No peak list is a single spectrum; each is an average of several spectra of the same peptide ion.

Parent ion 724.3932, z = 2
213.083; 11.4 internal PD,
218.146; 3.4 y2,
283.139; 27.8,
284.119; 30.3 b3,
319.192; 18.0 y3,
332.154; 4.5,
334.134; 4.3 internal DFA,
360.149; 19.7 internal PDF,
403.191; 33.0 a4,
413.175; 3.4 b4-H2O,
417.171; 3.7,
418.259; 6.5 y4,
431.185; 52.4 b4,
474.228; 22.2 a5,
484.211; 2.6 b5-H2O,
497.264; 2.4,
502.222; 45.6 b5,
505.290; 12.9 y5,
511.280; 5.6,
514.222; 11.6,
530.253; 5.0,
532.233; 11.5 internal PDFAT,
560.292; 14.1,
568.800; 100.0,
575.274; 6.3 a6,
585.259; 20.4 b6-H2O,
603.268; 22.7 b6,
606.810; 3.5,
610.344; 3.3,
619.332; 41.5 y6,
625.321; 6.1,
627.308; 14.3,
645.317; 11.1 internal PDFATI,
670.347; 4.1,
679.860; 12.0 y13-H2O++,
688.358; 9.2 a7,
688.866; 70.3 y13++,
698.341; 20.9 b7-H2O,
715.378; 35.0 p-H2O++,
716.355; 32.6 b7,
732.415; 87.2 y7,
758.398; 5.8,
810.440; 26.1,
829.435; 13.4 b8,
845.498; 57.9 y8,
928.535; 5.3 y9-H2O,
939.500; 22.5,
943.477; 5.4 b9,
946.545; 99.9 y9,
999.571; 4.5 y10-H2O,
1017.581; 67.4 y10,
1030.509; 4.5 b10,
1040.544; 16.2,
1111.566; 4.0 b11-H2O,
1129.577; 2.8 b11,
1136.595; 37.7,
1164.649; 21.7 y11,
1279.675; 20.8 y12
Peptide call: APDFATIINSVTAK
Assignment confidence: 99%
Mods: none; Intensity explained: 75%; Bond coverage: 12 of 13

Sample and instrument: Organism: Zea mays. Ions fragmented via CID.